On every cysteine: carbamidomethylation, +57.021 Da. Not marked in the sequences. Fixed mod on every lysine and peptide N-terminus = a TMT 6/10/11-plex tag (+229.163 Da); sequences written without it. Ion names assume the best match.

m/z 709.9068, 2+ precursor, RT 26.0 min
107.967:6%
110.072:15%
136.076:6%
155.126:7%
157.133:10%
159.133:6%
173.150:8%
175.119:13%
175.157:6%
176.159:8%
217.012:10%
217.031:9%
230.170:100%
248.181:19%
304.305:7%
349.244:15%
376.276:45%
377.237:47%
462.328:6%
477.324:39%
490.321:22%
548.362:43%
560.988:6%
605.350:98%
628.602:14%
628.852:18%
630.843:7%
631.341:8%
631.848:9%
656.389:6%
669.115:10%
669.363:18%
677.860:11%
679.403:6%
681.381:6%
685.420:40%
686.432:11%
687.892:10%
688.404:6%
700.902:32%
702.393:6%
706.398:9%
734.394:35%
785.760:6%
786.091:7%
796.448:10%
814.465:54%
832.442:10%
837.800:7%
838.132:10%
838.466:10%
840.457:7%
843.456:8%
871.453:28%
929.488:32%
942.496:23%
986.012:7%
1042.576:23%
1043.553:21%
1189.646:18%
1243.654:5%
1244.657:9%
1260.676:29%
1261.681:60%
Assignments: y1 at 376.276, y2 at 477.324, y3 at 548.362, y4 at 685.420, y5 at 814.465, y6 at 929.488, y7 at 1042.576, b1 at 377.237, b2 at 490.321, b3 at 605.350, b4 at 734.394, b5 at 871.453, b6 at 942.496, y5-18 at 796.448, a1 at 349.244, a2 at 462.328, a4 at 706.398, a5 at 843.456, p-18^2 at 700.902, immonium H at 110.072, intact tag at 230.170
Suggested sequence: FIDEHATK (high, 99%)
Modifications: only the fixed ones; Error: +1.4 ppm; Intensity explained: 60%; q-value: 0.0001; Species: Rattus norvegicus; Order not fixed by the main ion series: none

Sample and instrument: Sample: Rattus norvegicus. Experimental condition: material: adenohypophysis; multiplexed conditions: negative control and GnRH (gonadorelin) treated. Digested with trypsin. Measured on Q Exactive HF (HCD).